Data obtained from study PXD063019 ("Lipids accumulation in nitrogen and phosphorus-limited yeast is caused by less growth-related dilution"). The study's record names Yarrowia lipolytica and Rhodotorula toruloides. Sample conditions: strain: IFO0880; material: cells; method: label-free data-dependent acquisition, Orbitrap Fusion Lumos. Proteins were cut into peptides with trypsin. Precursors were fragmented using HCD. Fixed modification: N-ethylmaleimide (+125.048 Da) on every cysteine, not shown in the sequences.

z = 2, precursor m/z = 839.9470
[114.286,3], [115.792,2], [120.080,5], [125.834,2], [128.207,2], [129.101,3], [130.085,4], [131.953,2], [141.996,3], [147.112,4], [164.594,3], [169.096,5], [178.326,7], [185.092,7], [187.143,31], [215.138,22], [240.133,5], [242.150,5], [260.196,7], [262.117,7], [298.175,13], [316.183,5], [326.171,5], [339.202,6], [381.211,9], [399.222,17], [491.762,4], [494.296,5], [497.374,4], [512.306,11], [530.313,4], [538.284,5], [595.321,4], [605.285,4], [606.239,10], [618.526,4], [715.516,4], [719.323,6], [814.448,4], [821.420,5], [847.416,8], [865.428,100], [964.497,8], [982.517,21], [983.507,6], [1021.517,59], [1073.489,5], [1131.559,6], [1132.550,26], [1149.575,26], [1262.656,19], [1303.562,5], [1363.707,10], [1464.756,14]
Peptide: TITTLQGVPTEYDLK (99%)
PTMs: none
Monoisotopic mass: 1677.8825 Da
Bond coverage: 10 of 14
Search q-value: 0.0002
What each peak is: 147.112 is y1; 260.196 is y2; 538.284 is y4; 865.428 is y7; 964.497 is y8; 1021.517 is y9; 1149.575 is y10; 1262.656 is y11; 1363.707 is y12; 1464.756 is y13; 215.138 is b2; 316.183 is b3; 530.313 is b5; 129.101 is y1-H2O; 130.085 is y1-NH3; 847.416 is y7-H2O; 1131.559 is y10-H2O; 1132.550 is y10-NH3; 298.175 is b3-H2O; 399.222 is b4-H2O; 512.306 is b5-H2O; 187.143 is a2; 242.150 is LQ internal; 606.239 is PTEYD internal; 719.323 is PTEYDL internal